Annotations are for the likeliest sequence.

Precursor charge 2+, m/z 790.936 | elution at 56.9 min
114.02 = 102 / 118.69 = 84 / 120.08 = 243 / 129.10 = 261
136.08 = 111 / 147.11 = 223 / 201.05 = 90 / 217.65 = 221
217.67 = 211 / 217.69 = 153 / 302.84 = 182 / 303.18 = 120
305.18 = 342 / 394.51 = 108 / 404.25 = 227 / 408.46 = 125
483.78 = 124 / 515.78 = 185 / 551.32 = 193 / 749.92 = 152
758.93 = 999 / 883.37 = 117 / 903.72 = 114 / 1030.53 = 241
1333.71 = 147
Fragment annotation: y1 +K at 147.11, y3 +GT at 305.18, y4 +V at 404.25, y5 +F at 551.32, b9 at 1030.53, b9^2+ at 515.78, b12 +FVG at 1333.71, y1-H2O at 129.10, prec-CH4SO^2+ at 758.93, imm(F) at 120.08
Top hit: VQRGM[Oxidation]VPFVFVGTK - good, 90%
PTMs: oxidation on M5
Calculated mass: 1579.8545 Da
Intensity explained: 60%
Bonds covered: 5 of 13
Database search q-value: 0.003

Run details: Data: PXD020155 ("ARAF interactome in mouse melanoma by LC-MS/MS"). Biological source: Mus musculus. NP40 lysis; anti-ARAF immunoprecipitation with protein-A magnetic beads; on-bead trypsin/LysC digestion; C18 StageTip desalting; nanoLC on a 50 cm C18 column; Q Exactive HF-X, data-dependent top-20 HCD, label-free. Sample details: strain: NRAS-mutated mouse melanoma cells; material: cultured melanoma cells; medium: HAM F-12 with 10% fetal bovine serum; extract: anti-ARAF immunoprecipitation, on-bead tryptic digest. Digestion protease: trypsin. Which instrument and fragmentation? Q Exactive HF-X and HCD.